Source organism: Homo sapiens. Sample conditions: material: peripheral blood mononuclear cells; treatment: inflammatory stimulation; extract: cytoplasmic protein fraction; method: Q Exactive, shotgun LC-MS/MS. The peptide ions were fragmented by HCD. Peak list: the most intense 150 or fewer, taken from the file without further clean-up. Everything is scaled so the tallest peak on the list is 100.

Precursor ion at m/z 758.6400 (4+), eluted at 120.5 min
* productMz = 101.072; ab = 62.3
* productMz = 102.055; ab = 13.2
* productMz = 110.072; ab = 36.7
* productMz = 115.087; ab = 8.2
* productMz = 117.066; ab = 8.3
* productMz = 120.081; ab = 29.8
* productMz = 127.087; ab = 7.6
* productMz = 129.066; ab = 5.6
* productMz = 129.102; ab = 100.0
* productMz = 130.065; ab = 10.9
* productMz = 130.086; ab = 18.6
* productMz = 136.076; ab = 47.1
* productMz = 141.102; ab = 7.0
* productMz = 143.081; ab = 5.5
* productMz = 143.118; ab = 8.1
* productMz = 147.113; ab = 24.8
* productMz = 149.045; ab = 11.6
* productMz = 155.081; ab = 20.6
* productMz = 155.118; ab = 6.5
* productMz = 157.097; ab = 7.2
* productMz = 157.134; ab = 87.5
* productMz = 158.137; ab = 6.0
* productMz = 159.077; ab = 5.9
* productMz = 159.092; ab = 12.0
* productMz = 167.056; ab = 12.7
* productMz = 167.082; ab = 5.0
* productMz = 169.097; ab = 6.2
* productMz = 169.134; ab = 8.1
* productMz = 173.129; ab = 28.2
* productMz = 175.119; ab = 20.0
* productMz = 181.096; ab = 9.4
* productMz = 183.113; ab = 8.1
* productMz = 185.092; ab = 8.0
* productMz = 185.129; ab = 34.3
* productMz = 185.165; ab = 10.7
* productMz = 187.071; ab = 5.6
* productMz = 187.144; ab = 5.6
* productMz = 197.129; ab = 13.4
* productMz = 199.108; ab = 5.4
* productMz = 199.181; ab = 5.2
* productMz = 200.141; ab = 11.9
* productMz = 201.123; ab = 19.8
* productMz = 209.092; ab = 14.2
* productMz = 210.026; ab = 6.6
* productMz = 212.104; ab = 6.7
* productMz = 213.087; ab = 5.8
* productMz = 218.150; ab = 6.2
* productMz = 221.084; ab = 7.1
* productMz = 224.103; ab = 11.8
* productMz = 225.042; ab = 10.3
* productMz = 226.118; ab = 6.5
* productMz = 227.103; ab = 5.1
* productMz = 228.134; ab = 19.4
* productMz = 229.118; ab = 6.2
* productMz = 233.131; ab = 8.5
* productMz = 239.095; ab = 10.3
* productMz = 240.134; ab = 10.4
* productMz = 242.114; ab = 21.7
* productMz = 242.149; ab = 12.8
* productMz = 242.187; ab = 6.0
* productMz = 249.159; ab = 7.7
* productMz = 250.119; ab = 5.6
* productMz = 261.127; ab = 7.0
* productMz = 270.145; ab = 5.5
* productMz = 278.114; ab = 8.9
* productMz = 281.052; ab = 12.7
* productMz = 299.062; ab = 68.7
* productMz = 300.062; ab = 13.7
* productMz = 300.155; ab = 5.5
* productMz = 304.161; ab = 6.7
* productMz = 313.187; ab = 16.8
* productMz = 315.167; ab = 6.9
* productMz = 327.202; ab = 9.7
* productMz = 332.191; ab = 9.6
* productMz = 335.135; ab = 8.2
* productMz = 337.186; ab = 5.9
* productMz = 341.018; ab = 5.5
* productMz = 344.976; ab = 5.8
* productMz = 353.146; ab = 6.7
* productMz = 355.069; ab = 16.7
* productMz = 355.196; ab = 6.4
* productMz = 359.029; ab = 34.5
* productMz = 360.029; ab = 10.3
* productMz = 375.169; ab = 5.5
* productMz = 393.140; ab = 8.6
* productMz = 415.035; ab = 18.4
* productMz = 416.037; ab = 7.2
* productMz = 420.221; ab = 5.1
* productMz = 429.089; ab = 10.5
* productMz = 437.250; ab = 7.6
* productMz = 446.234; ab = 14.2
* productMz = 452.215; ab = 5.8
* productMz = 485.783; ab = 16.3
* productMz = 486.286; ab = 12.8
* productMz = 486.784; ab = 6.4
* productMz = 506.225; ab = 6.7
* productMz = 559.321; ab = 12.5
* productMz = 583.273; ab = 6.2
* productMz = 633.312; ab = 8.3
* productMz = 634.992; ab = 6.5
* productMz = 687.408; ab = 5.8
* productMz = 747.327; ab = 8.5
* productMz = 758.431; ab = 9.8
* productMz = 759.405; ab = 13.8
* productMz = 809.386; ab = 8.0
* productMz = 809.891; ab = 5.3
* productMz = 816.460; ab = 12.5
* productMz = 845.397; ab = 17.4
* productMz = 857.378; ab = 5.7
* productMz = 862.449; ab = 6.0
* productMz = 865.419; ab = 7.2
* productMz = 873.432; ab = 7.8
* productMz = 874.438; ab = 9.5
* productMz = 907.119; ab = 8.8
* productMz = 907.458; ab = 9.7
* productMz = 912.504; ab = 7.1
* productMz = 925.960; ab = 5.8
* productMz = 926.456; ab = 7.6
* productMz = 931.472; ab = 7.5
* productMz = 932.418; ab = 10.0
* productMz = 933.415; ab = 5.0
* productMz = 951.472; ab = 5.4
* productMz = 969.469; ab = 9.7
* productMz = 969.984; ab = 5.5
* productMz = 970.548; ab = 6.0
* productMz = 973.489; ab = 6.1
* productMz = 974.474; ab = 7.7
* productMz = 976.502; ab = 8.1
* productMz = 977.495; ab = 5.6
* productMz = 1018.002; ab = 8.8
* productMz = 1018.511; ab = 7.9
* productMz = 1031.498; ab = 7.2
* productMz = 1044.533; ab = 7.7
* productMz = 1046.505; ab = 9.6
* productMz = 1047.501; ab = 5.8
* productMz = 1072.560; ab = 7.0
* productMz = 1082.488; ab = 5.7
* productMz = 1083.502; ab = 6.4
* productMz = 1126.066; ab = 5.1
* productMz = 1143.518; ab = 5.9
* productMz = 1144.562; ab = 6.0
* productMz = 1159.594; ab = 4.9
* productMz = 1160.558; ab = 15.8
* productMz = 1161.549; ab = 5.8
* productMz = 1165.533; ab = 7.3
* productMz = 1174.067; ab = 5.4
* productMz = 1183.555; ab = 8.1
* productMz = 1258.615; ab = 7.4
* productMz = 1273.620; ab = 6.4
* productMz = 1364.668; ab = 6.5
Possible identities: {"AIQPGSINYDLLKTENLNDDEKLNNAK at M+1": 0.90}
Formula: C130H212N36O47 | Calculated monoisotopic mass: 3029.5306 Da | Explained intensity: 38% | Protein: Plastin-2 (LCP1, P13796) | Residues: 558-584 | Precursor neutral mass: 3030.531 Da (M+1 peak) | Order taken from the database: A1-I2, G5-L12, T14-N16
Fragment matches: 101.072: imm Q, 102.055: imm E, 129.102: y1-H2O, 130.086: y1-NH3, 136.076: imm Y, 147.113: y1, 157.134: a2, 158.137: a2 isotope, 185.129: b2, 200.141: y2-H2O, 201.123: y2-NH3, 218.150: y2, 224.103: PGS-H2O internal, 242.114: PGS internal, 313.187: b3, 315.167: y3-NH3, 332.191: y3, 355.196: PGSI internal, 393.140: NYD internal, 446.234: y4, 506.225: INYD internal, 559.321: y5, 687.408: y6, 809.386: y14²⁺, 809.891: y14²⁺ isotope, 816.460: y7, 862.449: b23³⁺, 873.432: y15²⁺, 874.438: y23³⁺, 926.456: b9-H2O, 931.472: y8, 1046.505: y9, 1047.501: y9 isotope, 1143.518: y10-NH3, 1160.558: y10, 1174.067: y20-NH3²⁺, 1273.620: y11